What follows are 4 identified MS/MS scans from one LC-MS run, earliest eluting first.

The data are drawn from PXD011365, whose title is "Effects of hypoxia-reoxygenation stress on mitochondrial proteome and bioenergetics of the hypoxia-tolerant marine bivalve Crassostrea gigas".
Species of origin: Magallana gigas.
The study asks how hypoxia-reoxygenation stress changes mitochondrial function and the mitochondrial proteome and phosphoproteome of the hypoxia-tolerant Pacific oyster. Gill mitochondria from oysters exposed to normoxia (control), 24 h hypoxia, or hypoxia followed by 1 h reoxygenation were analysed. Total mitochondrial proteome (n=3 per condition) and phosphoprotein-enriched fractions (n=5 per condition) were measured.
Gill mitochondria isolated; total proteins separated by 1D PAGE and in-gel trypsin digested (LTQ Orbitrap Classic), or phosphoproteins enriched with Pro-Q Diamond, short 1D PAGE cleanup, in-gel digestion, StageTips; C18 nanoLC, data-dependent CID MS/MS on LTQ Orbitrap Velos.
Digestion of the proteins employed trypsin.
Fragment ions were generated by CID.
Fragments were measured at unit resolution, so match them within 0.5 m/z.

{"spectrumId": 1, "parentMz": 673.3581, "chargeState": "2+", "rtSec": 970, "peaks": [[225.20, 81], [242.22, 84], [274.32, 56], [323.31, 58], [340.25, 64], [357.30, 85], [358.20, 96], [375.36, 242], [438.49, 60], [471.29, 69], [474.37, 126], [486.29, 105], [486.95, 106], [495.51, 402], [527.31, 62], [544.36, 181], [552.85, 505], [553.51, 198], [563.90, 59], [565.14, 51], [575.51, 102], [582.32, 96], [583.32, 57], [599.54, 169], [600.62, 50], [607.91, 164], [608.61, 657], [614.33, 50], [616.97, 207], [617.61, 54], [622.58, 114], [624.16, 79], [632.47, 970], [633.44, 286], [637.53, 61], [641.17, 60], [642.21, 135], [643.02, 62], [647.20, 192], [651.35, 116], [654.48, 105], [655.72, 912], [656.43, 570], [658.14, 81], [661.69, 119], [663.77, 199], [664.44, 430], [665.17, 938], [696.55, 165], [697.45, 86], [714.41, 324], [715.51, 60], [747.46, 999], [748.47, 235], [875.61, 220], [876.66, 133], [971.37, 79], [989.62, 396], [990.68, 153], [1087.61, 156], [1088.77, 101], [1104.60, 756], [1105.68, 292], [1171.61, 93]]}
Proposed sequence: IQDNKDGTVTVR
Probability: 99%
Modified residues: none
Share of listed intensity explained: 58%
Order not fixed by the main ion series: none
Peak annotations: 274.32 (y2), 375.36 (y3), 474.37 (y4), 575.51 (y5), 632.47 (y6), 747.46 (y7), 875.61 (y8), 438.49 (y8++), 989.62 (y9), 495.51 (y9++), 1104.60 (y10), 552.85 (y10++), 616.97 (y11++), 242.22 (b2), 357.30 (b3), 471.29 (b4), 714.41 (b6), 1171.61 (b11), 614.33 (y6-H2O), 1087.61 (y10-NH3), 607.91 (y11-H2O++), 225.20 (b2-NH3), 340.25 (b3-NH3), 582.32 (b5-NH3), 486.29 (b9++ or y9-H2O++), 664.44 (precursor-H2O++), 633.44 (y6 13C), 715.51 (b6 13C), 748.47 (y7 13C), 876.66 (y8 13C), 990.68 (y9 13C), 1088.77 (y10-NH3 13C), 1105.68 (y10 13C)

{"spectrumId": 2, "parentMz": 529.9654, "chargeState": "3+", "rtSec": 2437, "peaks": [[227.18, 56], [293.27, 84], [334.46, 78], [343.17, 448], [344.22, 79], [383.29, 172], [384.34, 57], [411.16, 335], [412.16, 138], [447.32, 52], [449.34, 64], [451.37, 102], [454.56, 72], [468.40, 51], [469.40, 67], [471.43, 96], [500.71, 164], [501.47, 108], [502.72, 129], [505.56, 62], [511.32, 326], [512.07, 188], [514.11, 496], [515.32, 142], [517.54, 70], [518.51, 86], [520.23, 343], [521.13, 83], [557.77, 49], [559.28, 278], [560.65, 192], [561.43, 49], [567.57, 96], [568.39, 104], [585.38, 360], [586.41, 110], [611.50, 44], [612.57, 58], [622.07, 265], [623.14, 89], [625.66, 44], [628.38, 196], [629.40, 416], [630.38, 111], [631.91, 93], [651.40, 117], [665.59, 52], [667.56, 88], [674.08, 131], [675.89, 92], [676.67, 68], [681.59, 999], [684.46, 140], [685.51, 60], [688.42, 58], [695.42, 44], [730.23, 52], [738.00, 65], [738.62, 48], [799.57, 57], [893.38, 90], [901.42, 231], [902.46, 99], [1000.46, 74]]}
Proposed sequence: IKLLVQNQDEM(+15.99)LK
Probability: 90%
Modified residues: oxidation on M11
Share of listed intensity explained: 14%
Order not fixed by the main ion series: N7-Q8, D9-K13
Peak annotations: 651.40 (y5), 893.38 (y7), 447.32 (y7++), 511.32 (y8++), 560.65 (y9++), 674.08 (y11++), 738.00 (y12++), 468.40 (b4), 567.57 (b5), 695.42 (b6), 469.40 (b8++), 451.37 (b4-NH3)

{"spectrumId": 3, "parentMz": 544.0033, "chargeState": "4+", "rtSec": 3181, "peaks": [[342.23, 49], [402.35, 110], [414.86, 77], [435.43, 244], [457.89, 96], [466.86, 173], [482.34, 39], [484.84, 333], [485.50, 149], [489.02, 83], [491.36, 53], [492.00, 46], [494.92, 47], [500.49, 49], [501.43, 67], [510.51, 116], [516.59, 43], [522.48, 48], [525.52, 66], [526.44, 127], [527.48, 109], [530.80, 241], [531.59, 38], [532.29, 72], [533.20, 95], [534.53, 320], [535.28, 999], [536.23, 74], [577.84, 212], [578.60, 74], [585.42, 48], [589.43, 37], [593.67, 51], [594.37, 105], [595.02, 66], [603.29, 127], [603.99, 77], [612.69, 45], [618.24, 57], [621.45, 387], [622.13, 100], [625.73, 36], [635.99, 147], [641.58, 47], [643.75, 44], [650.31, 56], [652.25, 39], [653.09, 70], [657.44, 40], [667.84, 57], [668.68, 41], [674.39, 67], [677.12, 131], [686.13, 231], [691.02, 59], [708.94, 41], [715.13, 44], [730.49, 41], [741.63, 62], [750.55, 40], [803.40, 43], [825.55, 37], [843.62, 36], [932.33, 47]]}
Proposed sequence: GKDEEDEESSVVGEFKGGFK
Probability: 99%
Modified residues: none
Share of listed intensity explained: 38%
Order not fixed by the main ion series: G1-D6, G13-K20
Peak annotations: 435.43 (y8++), 484.84 (y9++), 534.53 (y10++), 577.84 (y11++), 621.45 (y12++), 686.13 (y13++), 674.39 (b6), 803.40 (b7), 402.35 (b7++), 932.33 (b8), 466.86 (b8++), 510.51 (b9++), 603.29 (b11++), 594.37 (b11-H2O++), 457.89 (y13+++ or b8-H2O++)

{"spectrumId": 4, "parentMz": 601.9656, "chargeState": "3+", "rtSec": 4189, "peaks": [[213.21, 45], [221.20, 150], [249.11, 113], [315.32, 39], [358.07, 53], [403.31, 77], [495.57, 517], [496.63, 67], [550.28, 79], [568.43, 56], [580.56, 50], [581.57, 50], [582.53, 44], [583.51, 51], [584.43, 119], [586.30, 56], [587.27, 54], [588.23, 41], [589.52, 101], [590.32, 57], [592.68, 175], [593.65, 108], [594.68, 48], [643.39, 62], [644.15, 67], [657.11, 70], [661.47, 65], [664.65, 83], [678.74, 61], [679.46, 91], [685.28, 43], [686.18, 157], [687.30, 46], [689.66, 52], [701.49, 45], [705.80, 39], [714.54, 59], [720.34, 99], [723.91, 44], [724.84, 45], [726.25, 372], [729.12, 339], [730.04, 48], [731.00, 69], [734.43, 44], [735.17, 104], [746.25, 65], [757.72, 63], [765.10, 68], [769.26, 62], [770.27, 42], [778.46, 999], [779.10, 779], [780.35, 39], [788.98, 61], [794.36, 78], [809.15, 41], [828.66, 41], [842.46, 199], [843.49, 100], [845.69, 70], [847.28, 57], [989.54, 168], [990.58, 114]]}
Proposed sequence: TFVEEKIYDEFVER
Probability: 99%
Modified residues: none
Share of listed intensity explained: 30%
Order not fixed by the main ion series: T1-F2, E5-K6, I7-Y8, V12-R14
Peak annotations: 403.31 (y3), 550.28 (y4), 679.46 (y5), 794.36 (y6), 664.65 (y10++), 729.12 (y11++), 778.46 (y12++), 249.11 (b2), 734.43 (b6), 701.49 (b11++), 221.20 (a2), 720.34 (y11-NH3++ or y11-H2O++)